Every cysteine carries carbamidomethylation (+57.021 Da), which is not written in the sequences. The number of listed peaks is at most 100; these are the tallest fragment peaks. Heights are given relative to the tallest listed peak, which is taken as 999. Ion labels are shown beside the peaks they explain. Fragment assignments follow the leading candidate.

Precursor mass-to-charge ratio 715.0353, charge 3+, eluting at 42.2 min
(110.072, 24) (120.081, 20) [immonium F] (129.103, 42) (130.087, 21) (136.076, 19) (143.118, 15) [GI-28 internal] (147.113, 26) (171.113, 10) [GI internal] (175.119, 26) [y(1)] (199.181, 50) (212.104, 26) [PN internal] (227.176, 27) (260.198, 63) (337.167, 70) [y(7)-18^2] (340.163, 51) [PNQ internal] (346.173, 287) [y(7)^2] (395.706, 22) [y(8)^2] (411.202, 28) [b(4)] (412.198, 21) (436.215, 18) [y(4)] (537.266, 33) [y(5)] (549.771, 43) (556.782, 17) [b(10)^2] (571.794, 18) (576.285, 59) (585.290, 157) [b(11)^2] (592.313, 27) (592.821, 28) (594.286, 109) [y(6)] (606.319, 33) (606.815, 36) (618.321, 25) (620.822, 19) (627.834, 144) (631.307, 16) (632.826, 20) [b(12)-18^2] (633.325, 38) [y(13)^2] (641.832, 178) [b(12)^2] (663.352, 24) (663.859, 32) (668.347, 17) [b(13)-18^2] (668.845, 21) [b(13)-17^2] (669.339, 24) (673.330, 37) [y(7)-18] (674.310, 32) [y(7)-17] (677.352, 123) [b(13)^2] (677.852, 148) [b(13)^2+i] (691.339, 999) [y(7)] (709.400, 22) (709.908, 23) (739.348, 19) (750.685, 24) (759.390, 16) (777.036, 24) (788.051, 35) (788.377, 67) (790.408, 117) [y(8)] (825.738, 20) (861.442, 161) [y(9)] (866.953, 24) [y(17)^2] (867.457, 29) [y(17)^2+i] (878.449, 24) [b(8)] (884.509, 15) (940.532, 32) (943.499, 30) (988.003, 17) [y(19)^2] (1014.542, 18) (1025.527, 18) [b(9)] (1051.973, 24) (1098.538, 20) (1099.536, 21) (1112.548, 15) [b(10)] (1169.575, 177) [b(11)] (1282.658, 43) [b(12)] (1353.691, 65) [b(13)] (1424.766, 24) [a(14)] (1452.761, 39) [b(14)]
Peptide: APNQPRVDFSGIAVPGTSSSR 99%
Modifications: none
Error: +1.1 ppm
Share of listed intensity explained: 73%
Bond coverage: 13 of 20
Protein match: Protein DDI1 homolog 1 (DDI1, Q8WTU0)
Residues: 88-108
Species: Homo sapiens
Observed mass: 2142.084 Da

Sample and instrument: Organism: Homo sapiens. Proteins were cut into peptides with trypsin. The experiment used HCD for fragmentation.